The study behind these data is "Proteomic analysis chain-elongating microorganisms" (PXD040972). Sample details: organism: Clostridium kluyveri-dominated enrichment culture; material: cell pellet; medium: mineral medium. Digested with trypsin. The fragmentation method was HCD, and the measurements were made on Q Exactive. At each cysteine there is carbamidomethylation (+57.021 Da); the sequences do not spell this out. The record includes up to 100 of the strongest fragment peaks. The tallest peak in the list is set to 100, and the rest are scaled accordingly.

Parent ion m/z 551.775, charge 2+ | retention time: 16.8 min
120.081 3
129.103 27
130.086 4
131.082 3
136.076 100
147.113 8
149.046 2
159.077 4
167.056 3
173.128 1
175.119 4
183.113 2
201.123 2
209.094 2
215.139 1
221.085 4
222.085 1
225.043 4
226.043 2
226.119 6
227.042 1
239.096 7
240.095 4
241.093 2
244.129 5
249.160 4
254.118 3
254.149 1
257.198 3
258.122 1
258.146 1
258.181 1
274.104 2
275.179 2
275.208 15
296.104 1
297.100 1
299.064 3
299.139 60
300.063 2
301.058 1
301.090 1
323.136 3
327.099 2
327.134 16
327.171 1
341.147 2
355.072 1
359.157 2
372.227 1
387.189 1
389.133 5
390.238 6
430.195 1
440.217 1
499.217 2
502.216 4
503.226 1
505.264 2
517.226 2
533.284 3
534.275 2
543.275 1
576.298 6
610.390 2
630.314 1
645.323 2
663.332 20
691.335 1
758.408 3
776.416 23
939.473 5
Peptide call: YYISADDKK
Conf.: very strong
Chemical formula: C50H75N11O17 | Theoretical neutral mass: 1101.5342 Da | Matched intensity: 78% | Backbone bonds with an ion: 8 of 8 | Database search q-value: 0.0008 | Residues the ladder does not order: none
Interpreted peaks: y1-H2O (129.103); y1-NH3 (130.086); internal SA-CO (131.082); Y immonium (136.076); y1 (147.113); internal SA (159.077); internal IS-CO (173.128); internal IS-H2O (183.113); internal IS (201.123); y4-H2O^2 (244.129); y2-H2O (257.198); y2-NH3 (258.181); internal SAD (274.104); y2 (275.208); a2 (299.139); b2 (327.134); internal DDK (359.157); y3-H2O (372.227); internal ISAD (387.189); internal SADD (389.133); y3 (390.238); internal ADDK (430.195); b3 (440.217); y4 (505.264); y5 (576.298); y6-H2O (645.323); y6 (663.332); y7-H2O (758.408); y7 (776.416); y8 (939.473)